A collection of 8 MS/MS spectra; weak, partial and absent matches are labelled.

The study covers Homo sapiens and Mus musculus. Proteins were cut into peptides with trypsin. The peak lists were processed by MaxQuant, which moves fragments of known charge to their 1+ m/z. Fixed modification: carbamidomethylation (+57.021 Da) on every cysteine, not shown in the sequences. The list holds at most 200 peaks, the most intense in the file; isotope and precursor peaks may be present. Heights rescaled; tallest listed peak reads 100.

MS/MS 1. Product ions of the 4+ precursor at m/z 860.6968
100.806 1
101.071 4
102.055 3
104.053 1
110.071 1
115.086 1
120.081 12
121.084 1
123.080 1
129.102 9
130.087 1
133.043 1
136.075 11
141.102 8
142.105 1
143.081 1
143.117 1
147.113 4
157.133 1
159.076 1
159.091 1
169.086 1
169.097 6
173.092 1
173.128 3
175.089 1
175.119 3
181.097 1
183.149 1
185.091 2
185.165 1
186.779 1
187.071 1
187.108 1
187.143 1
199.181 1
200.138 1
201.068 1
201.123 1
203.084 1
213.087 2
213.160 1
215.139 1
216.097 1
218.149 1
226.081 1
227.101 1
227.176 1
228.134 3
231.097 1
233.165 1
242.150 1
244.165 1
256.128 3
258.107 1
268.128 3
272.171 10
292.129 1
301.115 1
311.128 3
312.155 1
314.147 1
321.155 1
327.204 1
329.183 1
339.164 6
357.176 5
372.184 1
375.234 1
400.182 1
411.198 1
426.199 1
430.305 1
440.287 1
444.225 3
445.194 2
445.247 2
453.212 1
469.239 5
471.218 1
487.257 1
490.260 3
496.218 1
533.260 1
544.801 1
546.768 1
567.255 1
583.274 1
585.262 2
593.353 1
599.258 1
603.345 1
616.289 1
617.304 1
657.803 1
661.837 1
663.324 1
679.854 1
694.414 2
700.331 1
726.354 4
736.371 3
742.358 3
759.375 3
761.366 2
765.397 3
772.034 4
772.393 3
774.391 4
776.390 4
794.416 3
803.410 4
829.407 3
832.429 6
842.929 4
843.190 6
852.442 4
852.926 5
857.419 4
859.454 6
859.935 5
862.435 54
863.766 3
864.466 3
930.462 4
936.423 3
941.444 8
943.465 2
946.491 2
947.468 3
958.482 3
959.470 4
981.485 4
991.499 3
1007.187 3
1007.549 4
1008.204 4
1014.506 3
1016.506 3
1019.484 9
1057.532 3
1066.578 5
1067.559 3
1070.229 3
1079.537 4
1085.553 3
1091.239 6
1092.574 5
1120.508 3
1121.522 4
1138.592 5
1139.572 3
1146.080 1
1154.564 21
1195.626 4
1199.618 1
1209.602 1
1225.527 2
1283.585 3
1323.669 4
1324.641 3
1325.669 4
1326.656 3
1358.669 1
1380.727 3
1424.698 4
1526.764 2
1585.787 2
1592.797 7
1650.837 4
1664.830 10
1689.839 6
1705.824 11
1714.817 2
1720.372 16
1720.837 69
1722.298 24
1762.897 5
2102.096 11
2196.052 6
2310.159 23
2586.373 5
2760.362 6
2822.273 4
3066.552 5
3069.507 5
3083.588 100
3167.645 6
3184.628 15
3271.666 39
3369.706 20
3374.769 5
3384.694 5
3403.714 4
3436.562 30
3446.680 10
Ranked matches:
  APSTPLLTVRGSEGLYM(+15.99)VNGPPHFTESTVLPR (90%)
Protein match: Eukaryotic translation initiation factor 2A (Eif2a, Q8BJW6); Measured neutral mass: 3438.758 Da
What each peak is:
y1 175.12
y2 272.17
y12 1380.73
y14^2 776.39
y15 1650.84
y25 2760.36
y26^3 958.48
y28 3083.59
y29 3184.63
y29^2 1592.80
y30 3271.67
y30^3 1091.24
b2 169.10
b3 256.13
b4 357.18
y19-NH3^2 1057.53
y28-NH3 3066.55
y29-NH3 3167.65
b4-H2O 339.16
a2 141.10
a3 228.13
a4 329.18
parent^2 1720.37
Imm-E 102.06
Imm-M 104.05
Imm-H 110.07
Imm-F 120.08
Imm-Y 136.08
Imm-F M+1 121.08
a2 M+1 142.11

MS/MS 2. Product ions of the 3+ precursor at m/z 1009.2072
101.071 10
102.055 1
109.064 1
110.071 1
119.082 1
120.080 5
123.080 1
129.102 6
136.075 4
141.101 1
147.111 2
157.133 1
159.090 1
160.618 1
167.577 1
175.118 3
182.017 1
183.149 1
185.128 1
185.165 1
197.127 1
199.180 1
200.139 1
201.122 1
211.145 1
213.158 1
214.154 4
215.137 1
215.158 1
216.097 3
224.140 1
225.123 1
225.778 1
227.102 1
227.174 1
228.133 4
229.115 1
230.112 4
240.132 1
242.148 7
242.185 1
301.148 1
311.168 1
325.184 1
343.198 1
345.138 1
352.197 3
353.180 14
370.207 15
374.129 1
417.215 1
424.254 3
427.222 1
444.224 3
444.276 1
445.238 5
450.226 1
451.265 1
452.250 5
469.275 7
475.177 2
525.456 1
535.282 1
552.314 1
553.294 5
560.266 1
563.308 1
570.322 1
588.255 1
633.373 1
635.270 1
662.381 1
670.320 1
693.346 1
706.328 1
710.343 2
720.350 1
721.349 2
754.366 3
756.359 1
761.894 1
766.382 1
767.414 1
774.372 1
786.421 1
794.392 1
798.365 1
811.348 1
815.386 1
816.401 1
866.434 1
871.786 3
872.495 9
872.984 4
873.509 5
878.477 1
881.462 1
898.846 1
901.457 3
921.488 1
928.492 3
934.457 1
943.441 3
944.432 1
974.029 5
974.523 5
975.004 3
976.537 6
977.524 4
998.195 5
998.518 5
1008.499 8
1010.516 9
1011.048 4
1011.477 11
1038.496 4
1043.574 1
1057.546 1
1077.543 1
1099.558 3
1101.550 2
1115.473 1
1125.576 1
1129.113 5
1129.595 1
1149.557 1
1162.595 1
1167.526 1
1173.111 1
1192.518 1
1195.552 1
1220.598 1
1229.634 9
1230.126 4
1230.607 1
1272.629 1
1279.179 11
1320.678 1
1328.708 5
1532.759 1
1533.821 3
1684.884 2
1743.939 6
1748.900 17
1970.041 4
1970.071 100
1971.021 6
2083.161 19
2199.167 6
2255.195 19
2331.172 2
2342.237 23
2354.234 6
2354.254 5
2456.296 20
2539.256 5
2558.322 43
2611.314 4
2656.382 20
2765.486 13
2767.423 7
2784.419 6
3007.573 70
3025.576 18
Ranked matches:
  QLQVTNSGDIPEPITTEILGEKVLSSTR (90%)
Protein match: Proliferation marker protein Ki-67 (Mki67, E9PVX6); Measured neutral mass: 3024.600 Da
What each peak is:
y1 175.12
y4 450.23
y5 563.31
y6 662.38
y9 976.54
y14 1533.82
y14^2 767.41
y16^2 872.50
y18 1970.07
y19 2083.16
y21 2255.20
y22 2342.24
y23 2456.30
y24^2 1279.18
y25 2656.38
y25^2 1328.71
y26 2784.42
b2 242.15
b3 370.21
b4 469.28
b5 570.32
b9 943.44
y17-NH3^2 928.49
y22-H2O^2 1162.60
y26-NH3 2767.42
b2-H2O 224.14
b2-NH3 225.12
b3-H2O 352.20
b3-NH3 353.18
b4-H2O 451.27
b4-NH3 452.25
b5-H2O 552.31
b5-NH3 553.29
b7-NH3 754.37
b10-H2O 1038.50
b24-H2O 2558.32
a1 101.07
a2 214.15
parent 3025.58
int(IP-CO) 183.15
int(VL-CO) 185.17
int(IT-H2O) 197.13
int(IL-CO) 199.18
int(QV-CO) 200.14
int(VT) 201.12
int(IP) 211.15
int(VL) 213.16
int(IT) 215.14
int(TN) 216.10
int(PE) 227.10
int(IL) 227.17
int(QV) 228.13
int(DI) 229.12
int(NSGD) 374.13
Imm-E 102.06
a2 M+1 215.16

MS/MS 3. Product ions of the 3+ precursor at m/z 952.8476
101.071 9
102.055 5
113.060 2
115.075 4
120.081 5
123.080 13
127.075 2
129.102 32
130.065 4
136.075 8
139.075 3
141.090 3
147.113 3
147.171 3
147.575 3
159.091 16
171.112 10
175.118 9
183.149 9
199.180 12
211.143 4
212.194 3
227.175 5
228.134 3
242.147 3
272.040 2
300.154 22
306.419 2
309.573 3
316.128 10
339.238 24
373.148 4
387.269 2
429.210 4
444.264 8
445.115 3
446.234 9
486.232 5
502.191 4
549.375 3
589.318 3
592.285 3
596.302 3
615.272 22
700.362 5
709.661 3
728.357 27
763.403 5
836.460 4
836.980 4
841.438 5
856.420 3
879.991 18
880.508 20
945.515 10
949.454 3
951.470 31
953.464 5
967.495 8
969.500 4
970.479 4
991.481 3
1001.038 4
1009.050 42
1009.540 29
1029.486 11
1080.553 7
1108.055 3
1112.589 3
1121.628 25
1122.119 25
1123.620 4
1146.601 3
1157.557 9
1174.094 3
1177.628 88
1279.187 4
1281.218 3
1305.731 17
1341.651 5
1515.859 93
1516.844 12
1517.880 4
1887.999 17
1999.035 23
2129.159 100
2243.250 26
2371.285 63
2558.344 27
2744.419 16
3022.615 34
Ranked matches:
  IGEWELIQESGVPLKPLFGPGYTGIR (99%)
Measured neutral mass: 2855.521 Da
What each peak is:
y1 175.12
y7 763.40
y9 967.50
y11 1177.63
y11^2 589.32
y12 1305.73
y14 1515.86
y17^2 879.99
y20 2129.16
y21^2 1121.63
y22 2371.29
y23^2 1279.19
b2 171.11
b3 300.15
b4 486.23
b5 615.27
b6 728.36
b7 841.44
b8 969.50
b12 1341.65
b17^2 945.52
y19-NH3 1999.04
a6 700.36
int(PL-CO) 183.15
int(LI-CO) 199.18
int(PL) 211.14
int(LI) 227.18
int(IQ) 242.15
int(EW) 316.13
int(PLK) 339.24
int(GEW) 373.15
int(WEL) 429.21
int(GEWE) 502.19
int(PLKPL) 549.38
Imm-Q 101.07
Imm-E 102.06
Imm-F 120.08
Imm-Y 136.08
Imm-W 159.09

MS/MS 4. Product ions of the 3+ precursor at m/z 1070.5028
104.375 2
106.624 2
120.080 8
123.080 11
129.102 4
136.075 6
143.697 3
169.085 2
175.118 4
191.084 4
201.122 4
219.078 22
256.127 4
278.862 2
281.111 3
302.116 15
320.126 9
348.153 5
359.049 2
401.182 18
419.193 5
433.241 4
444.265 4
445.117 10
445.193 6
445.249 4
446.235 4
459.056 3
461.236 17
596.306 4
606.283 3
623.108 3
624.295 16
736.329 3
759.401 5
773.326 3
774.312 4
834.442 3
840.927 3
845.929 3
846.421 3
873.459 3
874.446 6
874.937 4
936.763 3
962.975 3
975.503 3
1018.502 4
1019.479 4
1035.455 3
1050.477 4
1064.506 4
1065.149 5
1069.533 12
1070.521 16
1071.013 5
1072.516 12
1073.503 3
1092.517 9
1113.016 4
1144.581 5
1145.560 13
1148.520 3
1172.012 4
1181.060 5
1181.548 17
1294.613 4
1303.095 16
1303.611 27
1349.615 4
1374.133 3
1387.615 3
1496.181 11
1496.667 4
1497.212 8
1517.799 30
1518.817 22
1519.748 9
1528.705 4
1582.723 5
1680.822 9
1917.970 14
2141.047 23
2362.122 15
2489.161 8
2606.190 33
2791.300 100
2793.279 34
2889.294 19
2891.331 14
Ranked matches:
  M(+15.99)ATVWDEAEQDGIGEEVLKMSTEEIVQR (90%)
Protein match: 26S proteasome regulatory subunit 6A (Psmc3, O88685); Measured neutral mass: 3208.487 Da
What each peak is:
y1 175.12
y7 874.45
y9 1092.52
y14^2 845.93
y17 1917.97
y20^2 1145.56
y21^2 1181.06
y23^2 1303.10
y24 2791.30
y26^2 1496.18
b2 219.08
b3 320.13
b4 419.19
y19-NH3^2 1072.52
y23-NH3^2 1294.61
y24-NH3^2 1387.62
b3-CH4SO 256.13
b3-H2O 302.12
b4-H2O 401.18
b19-H2O^2 1050.48
b26-H2O 2889.29
a2 191.08
parent-H2O^3 1064.51

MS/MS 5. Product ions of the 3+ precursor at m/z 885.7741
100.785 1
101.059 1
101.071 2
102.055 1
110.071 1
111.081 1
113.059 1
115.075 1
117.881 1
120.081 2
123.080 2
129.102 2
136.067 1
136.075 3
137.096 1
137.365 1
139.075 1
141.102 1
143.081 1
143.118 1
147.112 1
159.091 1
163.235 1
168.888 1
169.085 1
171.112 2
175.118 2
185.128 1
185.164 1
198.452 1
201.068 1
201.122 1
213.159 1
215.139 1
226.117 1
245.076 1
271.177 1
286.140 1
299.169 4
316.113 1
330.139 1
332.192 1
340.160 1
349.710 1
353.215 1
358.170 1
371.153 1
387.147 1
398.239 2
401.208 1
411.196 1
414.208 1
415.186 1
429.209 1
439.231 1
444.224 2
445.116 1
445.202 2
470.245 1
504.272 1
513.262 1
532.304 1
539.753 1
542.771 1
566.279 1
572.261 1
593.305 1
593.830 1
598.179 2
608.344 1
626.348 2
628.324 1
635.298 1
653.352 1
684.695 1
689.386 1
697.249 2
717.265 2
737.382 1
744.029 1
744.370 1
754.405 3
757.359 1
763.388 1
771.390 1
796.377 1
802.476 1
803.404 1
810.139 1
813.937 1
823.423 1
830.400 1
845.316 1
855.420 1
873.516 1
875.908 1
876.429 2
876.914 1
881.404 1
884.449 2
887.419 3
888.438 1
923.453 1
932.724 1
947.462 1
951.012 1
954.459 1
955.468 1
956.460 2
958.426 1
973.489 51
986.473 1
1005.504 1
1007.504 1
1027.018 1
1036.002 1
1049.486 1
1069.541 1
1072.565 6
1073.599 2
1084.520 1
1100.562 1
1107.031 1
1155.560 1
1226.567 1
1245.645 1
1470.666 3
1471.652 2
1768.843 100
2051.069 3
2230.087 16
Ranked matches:
  GLQVDLQSDGAAAEDIVPSEQSLGQK (90%)
Protein match: DNA replication licensing factor MCM4 (Mcm4, P49717); Measured neutral mass: 2654.300 Da
What each peak is:
y1 147.11
y3 332.19
y5 532.30
y8 876.43
y9 973.49
y10 1072.57
b2 171.11
b3 299.17
b4 398.24
b5 513.26
b6 626.35
b7 754.41
b9 956.46
b11 1084.52
b12 1155.56
b15 1470.67
y1-H2O 129.10
y7-H2O 771.39
y9-H2O 955.47
b6-H2O 608.34
b7-NH3 737.38
b8-H2O 823.42
a2 143.12
a3 271.18
int(AED) 316.11
int(AAED) 387.15
Imm-Q 101.07
Imm-E 102.06

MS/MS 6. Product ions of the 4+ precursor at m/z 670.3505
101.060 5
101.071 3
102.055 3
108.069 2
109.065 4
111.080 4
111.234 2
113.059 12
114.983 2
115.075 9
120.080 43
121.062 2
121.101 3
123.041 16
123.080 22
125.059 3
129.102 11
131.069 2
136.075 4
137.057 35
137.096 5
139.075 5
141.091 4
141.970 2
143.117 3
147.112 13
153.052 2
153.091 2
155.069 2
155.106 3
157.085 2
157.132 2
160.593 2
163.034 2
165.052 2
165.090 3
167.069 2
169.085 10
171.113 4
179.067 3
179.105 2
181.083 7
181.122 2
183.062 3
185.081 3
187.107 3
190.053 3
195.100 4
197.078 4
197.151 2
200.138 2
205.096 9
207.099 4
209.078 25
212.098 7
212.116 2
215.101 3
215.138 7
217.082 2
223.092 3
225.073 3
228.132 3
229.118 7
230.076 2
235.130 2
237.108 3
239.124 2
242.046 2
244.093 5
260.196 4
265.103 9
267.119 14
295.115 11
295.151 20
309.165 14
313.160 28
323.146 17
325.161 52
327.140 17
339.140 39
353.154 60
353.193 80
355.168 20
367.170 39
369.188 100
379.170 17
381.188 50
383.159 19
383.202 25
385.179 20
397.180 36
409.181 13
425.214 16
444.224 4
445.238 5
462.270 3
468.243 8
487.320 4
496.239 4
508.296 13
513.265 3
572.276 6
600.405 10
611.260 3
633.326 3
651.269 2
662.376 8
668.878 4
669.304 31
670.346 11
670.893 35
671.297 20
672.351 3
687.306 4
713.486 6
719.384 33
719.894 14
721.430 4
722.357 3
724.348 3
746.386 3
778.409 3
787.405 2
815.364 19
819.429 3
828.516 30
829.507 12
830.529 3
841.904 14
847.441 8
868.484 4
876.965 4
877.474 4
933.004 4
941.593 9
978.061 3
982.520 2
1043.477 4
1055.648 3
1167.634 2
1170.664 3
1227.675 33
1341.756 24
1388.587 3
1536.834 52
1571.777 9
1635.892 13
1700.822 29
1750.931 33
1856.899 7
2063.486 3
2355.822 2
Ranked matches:
  HSSIFDQLDVVSYEEVVRLPAFK (99%)
Measured neutral mass: 2677.373 Da
What each peak is:
y1 147.11
y4 462.27
y7 830.53
y12^2 719.38
y13 1536.83
y14 1635.89
y15 1750.93
b4 425.21
b5 572.28
b6 687.31
b7 815.36
b9 1043.48
y1-H2O 129.10
y4-NH3 445.24
y10-NH3 1170.66
parent^4 670.35
Imm-Q 101.07
Imm-E 102.06
Imm-F 120.08
Imm-Y 136.08

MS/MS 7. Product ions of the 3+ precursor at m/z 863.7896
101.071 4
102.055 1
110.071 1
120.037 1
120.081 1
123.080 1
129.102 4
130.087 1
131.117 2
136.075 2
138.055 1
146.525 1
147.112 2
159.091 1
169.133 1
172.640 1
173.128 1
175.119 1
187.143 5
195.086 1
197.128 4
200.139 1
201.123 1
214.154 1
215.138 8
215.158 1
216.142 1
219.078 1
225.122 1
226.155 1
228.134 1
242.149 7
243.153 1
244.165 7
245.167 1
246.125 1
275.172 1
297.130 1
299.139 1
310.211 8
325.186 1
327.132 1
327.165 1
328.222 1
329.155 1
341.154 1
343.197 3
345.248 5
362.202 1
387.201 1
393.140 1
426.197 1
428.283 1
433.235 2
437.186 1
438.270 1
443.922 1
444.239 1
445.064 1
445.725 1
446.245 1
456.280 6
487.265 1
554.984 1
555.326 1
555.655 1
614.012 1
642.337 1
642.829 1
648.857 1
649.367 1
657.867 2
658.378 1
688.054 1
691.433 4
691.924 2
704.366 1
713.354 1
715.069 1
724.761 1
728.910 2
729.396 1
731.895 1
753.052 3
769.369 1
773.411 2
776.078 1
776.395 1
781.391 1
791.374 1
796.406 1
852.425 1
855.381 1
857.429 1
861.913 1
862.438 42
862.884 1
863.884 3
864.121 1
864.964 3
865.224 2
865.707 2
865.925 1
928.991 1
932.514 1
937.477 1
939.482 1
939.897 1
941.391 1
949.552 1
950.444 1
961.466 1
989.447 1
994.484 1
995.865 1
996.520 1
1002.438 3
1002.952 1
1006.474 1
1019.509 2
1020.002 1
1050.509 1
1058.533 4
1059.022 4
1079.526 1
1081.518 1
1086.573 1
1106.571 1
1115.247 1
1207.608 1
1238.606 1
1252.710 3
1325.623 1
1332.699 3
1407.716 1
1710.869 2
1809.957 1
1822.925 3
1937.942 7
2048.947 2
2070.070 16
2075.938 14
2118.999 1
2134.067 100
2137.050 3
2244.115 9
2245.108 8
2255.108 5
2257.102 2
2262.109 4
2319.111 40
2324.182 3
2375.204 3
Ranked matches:
  LTLQPVDNSTISLQM(+15.99)GTNKVASQK (90%)
Measured neutral mass: 2588.347 Da
What each peak is:
y1 147.11
y2 275.17
y3 362.20
y4 433.24
y9 932.51
y11 1207.61
y13 1407.72
y13^2 704.37
y17 1822.93
y18 1937.94
y20 2134.07
y21 2262.11
y22 2375.20
b2 215.14
b3 328.22
b4 456.28
y1-H2O 129.10
y1-NH3 130.09
y20-CH4SO 2070.07
y20-H2O^2 1058.53
y21-H2O 2244.12
b2-H2O 197.13
b3-H2O 310.21
b4-H2O 438.27
a2 187.14
a4 428.28
int(IS-CO) 173.13
int(IS) 201.12
int(LQ-CO) 214.15
int(LQ) 242.15
int(QPV) 325.19
int(TLQ) 343.20
int(PVDN) 426.20
Imm-Q 101.07
b2 M+1 216.14
int(LQ) M+1 243.15
y21-H2O M+1 2245.11

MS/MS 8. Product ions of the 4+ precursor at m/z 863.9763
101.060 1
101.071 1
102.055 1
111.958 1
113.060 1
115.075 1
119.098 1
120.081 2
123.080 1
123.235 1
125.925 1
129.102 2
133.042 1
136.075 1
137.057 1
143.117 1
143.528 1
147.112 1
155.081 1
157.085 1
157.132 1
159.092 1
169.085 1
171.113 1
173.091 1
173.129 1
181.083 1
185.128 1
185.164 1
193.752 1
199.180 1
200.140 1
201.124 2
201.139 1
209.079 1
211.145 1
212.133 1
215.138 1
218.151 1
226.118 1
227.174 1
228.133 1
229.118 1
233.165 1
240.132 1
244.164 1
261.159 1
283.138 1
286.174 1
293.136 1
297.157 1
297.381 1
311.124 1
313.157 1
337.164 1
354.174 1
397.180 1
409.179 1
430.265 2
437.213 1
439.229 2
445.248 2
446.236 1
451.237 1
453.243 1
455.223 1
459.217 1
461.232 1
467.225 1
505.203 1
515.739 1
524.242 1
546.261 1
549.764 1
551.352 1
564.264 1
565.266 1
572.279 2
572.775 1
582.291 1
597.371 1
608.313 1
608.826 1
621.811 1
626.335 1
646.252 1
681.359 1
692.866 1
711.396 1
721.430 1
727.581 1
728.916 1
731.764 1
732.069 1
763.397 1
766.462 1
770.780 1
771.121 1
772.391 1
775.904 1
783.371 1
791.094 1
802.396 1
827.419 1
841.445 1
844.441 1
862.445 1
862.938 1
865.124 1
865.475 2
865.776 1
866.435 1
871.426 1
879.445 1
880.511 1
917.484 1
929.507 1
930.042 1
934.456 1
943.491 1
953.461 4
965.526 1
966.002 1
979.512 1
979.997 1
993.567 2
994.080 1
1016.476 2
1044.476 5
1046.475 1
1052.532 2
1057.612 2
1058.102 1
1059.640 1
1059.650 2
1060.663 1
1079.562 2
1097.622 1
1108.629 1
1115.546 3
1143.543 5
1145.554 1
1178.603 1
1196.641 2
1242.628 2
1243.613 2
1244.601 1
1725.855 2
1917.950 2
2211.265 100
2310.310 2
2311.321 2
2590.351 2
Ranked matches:
  AVKNAIDDGCVVPGAGAVEVALAEALIKYKPSVK (60%)
Measured neutral mass: 3451.876 Da
What each peak is:
y1 147.11
y4 430.27
y6 721.43
y21^2 1057.61
y22 2211.27
y23 2310.31
y23^3 770.78
b2 171.11
b6 597.37
b8 827.42
b10 1044.48
b11 1143.54
b11^2 572.28
b12 1242.63
b12^2 621.81
y1-H2O 129.10
y22-NH3^2 1097.62
b9-H2O 866.44
b20-NH3^2 953.46
b24-NH3^2 1145.55
a2 143.12
a10 1016.48
a11 1115.55
int(PG) 155.08
int(AI-CO) 157.13
int(AI) 185.13
int(LI-CO) 199.18
int(ID-CO) 201.12
int(PGA) 226.12
int(LI) 227.17
int(GAV) 228.13
int(ID) 229.12
int(PGAG) 283.14
int(PGAGA) 354.17
int(PGAGAV) 453.24
Imm-E 102.06
Imm-C(cam) 133.04
Imm-Y 136.08
y23^3 M+1 771.12
y23 M+1 2311.32